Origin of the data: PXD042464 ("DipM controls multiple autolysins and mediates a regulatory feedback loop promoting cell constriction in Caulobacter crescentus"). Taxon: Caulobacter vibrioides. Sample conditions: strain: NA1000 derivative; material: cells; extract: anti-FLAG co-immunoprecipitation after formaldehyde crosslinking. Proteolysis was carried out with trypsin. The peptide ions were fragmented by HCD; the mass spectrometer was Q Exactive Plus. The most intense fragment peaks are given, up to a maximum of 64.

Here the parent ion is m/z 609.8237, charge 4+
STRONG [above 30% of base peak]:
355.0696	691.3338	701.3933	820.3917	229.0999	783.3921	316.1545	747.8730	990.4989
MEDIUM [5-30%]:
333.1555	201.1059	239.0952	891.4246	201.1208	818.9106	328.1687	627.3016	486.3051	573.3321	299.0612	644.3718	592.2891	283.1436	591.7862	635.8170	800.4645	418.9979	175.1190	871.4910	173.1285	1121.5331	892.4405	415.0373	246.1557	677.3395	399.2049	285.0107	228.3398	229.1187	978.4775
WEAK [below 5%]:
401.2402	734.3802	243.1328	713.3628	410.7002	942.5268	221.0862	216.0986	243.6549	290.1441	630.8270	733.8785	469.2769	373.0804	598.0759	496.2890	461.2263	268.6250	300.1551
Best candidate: LRDADAAAGH(+57.02)FAQIAAVGASPITR, 50%; alternatively LRDAD(+57.02)AAAGHFAQIAAVGASPITR, 5%; alternatively LRD(+57.02)ADAAAGHFAQIAAVGASPITR, 5%; alternatively none of these, 40%
Same sequence; the site is what is uncertain.
Precursor neutral mass: 2435.266 Da
Identified fragments (best match): y1 at 175.1190, y4 at 486.3051, y4²⁺ at 243.6549, y5 at 573.3321, y6 at 644.3718, y7 at 701.3933, y8 at 800.4645, y9 at 871.4910, y10 at 942.5268, b7 at 713.3628, b11²⁺ at 591.7862, b12²⁺ at 627.3016, b13²⁺ at 691.3338, b13³⁺ at 461.2263, b14²⁺ at 747.8730, b15²⁺ at 783.3921, b16²⁺ at 818.9106, y4-NH3 at 469.2769, internal GAS at 216.0986, b11²⁺ 13C at 592.2891